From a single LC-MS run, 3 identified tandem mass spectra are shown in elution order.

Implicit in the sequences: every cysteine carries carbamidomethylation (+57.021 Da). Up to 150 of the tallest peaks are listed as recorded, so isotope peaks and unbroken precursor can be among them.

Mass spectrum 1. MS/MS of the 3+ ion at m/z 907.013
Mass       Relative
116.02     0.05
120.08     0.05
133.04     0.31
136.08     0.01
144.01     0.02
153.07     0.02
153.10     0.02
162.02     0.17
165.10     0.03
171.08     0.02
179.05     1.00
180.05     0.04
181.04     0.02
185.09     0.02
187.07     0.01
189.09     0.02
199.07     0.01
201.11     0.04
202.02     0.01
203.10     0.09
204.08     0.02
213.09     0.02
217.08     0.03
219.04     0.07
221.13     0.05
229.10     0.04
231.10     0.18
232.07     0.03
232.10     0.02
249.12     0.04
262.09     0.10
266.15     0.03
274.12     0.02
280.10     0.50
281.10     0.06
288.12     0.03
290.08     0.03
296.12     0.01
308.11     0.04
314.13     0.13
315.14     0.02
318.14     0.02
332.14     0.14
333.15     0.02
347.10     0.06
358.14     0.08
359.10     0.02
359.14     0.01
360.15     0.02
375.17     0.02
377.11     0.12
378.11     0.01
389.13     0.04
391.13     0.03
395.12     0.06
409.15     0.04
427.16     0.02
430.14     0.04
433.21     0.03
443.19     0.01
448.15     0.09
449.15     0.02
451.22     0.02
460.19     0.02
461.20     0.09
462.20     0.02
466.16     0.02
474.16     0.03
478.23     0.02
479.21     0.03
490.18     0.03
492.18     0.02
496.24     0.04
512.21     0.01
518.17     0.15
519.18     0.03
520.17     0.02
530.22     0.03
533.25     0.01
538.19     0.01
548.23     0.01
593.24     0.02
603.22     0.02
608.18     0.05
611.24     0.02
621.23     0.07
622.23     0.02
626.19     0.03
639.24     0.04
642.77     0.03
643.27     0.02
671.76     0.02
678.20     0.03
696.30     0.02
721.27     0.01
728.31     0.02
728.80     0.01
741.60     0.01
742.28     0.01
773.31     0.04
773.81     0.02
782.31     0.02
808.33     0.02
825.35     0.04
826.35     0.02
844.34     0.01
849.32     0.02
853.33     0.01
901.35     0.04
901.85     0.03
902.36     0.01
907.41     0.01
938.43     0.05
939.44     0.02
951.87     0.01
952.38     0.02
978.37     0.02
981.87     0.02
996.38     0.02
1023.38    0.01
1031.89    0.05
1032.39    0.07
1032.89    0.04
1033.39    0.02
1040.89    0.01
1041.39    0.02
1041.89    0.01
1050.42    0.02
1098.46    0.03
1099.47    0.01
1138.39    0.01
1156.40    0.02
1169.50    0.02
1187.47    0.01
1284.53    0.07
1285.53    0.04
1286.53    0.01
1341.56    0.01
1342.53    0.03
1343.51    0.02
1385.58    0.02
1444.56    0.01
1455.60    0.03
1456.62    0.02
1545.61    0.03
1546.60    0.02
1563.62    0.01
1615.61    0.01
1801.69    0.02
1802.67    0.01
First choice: TETFCPMECPPNSHYELCADTC
ID confidence: 99%
Peak labels: 179.05: y_1, 280.10: y_2, 133.04: imm C(cam), 231.10: b_2, 518.17: int. CPME, 332.14: b_3, 314.13: b_3-H2O, 377.11: y_3-H2O, 262.09: y_2-H2O, 461.20: b_4-H2O, 448.15: y_4-H2O, 203.10: a_2, 358.14: int. PME, 1032.39: y_17-H2O^2 iso1, 621.23: b_5-H2O, 347.10: int. CAD, 395.12: y_3, 281.10: y_2 iso1, 1031.89: y_17-H2O^2, 221.13: int. TF-CO, 608.18: y_5-H2O, 120.08: imm F, 229.10: int. PM, 201.11: int. PM-CO, 308.11: int. FC, 639.24: b_5, 409.15: int. TFC, 1032.89: y_17-H2O^2 iso2, 249.12: int. TF, 389.13: int. CPM, 180.05: y_1 iso1, 773.31: y_13-H2O^2, 290.08: int. EC, 217.08: int. DT, 288.12: int. ADT, 479.21: b_4, 626.19: y_5, 519.18: int. CPME iso1, 1545.61: y_13-H2O, 232.07: int. CA, 213.09: b_2-H2O, 773.81: y_13-H2O^2 iso1, 622.23: b_5-H2O iso1, 466.16: y_4, 1033.39: y_17-H2O^2 iso3, 1546.60: y_13-H2O iso1, 274.12: int. LC, 232.10: b_2 iso1, 451.22: a_4, 996.38: b_8, 611.24: a_5, 696.30: int. PPNSHY, 462.20: b_4-H2O iso1, 460.19: int. LCAD, 189.09: int. DT-CO, 849.32: b_7-H2O, 1041.39: y_17^2 iso1, 1156.40: b_9, 333.15: b_3 iso1, 449.15: y_4-H2O iso1, 204.08: int. CA-CO, 782.31: y_13^2, 981.87: b_16-H2O^2, 315.14: b_3-H2O iso1, 978.37: b_8-H2O, 187.07: int. AD, 359.14: int. PME iso1, 199.07: int. DT-H2O, 721.27: y_6-H2O, 1040.89: y_17^2, 378.11: y_3-H2O iso1, 1563.62: y_13, 1041.89: y_17^2 iso2, 136.08: imm Y, 533.25: int. PPNSH, 538.19: int. ETFC

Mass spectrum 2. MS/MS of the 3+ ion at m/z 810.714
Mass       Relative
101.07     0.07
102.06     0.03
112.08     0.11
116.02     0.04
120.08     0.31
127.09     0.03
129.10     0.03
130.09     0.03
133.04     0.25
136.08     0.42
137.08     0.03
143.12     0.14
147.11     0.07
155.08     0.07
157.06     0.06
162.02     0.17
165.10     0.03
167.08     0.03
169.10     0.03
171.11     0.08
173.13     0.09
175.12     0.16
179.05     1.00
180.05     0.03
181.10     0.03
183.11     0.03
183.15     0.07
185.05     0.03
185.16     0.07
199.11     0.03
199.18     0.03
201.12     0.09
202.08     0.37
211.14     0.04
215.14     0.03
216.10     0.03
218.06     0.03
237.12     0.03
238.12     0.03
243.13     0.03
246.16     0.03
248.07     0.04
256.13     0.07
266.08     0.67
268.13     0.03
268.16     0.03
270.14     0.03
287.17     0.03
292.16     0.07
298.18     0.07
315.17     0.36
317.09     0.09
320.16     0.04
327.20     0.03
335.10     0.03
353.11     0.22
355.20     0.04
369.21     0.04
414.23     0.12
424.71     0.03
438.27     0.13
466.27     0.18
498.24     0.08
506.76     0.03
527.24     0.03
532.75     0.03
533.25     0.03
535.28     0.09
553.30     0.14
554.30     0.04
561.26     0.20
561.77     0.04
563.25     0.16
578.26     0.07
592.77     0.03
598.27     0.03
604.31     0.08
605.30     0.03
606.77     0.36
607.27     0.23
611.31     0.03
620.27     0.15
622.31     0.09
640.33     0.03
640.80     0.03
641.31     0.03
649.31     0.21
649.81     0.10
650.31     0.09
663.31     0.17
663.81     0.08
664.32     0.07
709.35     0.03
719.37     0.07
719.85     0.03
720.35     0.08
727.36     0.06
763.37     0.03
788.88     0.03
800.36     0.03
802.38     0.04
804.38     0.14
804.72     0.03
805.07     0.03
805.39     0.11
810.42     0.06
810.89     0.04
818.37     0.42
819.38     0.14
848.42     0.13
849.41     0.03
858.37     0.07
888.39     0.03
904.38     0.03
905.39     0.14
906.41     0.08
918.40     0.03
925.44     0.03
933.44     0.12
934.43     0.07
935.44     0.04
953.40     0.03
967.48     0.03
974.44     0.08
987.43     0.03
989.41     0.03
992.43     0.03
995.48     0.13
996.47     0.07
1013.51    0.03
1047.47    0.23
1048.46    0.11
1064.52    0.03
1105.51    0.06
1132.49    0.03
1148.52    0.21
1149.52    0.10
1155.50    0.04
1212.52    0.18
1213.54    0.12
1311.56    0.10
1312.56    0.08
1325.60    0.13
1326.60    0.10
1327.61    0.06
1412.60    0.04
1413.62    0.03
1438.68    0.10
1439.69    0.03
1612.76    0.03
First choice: (ac)-KYQKEEFCGLLSSPTGPLSSC
ID confidence: 99%
Peak labels: 179.05: y_1, 266.08: y_2, 136.08: imm Y, 818.37: y_8, 606.77: b_9^2, 120.08: imm F, 133.04: imm C(cam), 607.27: b_9^2 iso1, 353.11: y_3, 1212.52: b_9, 466.27: int. PTGPL, 663.31: b_10^2, 563.25: y_5, 620.27: y_6, 819.38: y_8 iso1, 143.12: a_1, 553.30: int. PTGPLS, 905.39: y_9, 1325.60: b_10, 848.42: b_6, 995.48: b_7, 1213.54: b_9 iso1, 1438.68: b_11, 1326.60: b_10 iso1, 201.12: int. LS, 173.13: int. LS-CO, 663.81: b_10^2 iso1, 171.11: b_1, 498.24: b_7^2, 974.44: y_10-H2O, 578.26: b_8^2, 183.15: int. PL-CO, 934.43: b_16^2, 719.37: b_5, 298.18: int. PLS, 101.07: imm Q, 996.47: b_7 iso1, 256.13: int. PTG, 155.08: int. GP, 1105.51: y_11, 248.07: y_2-H2O, 554.30: int. PTGPLS iso1, 1155.50: b_8, 369.21: int. TGPL, 355.20: int. GPLS, 211.14: int. PL, 1439.69: b_11 iso1, 238.12: int. PTG-H2O, 992.43: y_10, 183.11: int. LS-H2O, 719.85: b_11^2, 925.44: b_16-H2O^2, 180.05: y_1 iso1, 218.06: int. CG, 763.37: b_12^2, 424.71: b_6^2, 800.36: y_8-H2O, 268.16: int. GPL, 335.10: y_3-H2O, 199.11: int. PT, 137.08: imm Y iso1, 1612.76: b_13, 181.10: int. PT-H2O, 967.48: a_7, 127.09: int. GP-CO, 102.06: imm E

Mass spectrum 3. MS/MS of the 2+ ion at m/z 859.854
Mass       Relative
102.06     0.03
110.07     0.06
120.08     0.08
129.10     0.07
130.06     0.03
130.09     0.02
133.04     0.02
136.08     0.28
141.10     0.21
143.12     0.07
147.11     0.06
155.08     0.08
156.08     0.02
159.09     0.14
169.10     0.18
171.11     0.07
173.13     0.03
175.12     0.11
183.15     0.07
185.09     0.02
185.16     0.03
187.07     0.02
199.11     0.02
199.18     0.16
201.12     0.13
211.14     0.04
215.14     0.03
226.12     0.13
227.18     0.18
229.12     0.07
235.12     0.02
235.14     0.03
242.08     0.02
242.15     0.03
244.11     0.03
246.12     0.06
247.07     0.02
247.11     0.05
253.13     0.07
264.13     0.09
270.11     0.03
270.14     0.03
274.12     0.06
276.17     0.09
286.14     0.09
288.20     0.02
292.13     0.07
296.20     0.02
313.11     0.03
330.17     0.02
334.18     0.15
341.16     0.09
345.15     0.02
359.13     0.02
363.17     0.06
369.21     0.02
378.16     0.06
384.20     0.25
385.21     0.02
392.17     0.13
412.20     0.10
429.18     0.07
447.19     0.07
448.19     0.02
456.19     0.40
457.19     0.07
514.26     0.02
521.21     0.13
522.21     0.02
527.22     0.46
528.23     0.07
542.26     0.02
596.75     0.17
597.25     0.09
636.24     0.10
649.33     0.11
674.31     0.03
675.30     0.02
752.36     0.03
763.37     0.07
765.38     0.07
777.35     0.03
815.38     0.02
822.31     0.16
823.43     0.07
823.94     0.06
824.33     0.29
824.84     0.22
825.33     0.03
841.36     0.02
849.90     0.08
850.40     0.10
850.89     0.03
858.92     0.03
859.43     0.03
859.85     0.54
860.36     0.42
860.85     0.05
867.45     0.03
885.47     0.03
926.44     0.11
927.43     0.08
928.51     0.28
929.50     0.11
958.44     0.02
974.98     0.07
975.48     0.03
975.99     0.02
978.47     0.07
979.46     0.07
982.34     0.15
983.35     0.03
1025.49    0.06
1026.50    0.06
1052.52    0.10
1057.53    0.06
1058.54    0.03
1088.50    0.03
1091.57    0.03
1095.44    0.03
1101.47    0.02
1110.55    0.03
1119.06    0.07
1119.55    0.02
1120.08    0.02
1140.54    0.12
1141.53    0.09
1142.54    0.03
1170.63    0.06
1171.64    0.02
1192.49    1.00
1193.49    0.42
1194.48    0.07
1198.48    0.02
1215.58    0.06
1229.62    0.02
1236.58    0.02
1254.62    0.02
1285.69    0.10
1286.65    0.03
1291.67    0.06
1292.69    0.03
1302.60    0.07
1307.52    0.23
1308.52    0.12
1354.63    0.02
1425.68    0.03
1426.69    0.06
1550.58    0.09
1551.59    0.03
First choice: APGWDPLCWDECRG
ID confidence: 99%
Peak labels: 1192.49: y_9, 859.85: prec^2, 527.22: b_5, 860.36: prec^2 iso1, 1193.49: y_9 iso1, 456.19: int. PGWD, 824.33: y_13^2, 384.20: a_4, 1307.52: y_10, 824.84: y_13^2 iso1, 141.10: a_2, 169.10: b_2, 596.75: y_9^2, 822.31: y_6, 982.34: y_7, 159.09: imm W, 226.12: b_3, 392.17: y_3, 521.21: y_4, 1308.52: y_10 iso1, 412.20: b_4, 636.24: y_5, 341.16: int. PGW, 597.25: y_9^2 iso1, 528.23: b_5 iso1, 1194.48: y_9 iso2, 457.19: int. PGWD iso1, 860.85: prec^2 iso2, 102.06: imm E, 983.35: y_7 iso1, 1095.44: y_8, 385.21: a_4 iso1, 1198.48: b_10, 133.04: imm C(cam)

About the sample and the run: The sample is from Homo sapiens. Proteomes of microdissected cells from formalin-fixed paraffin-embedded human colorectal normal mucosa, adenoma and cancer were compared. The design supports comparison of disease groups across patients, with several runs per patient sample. Experimental condition: material: colorectal tissue, microdissected cells (FFPE); clinical group: normal mucosa. Method used for fragmentation: HCD.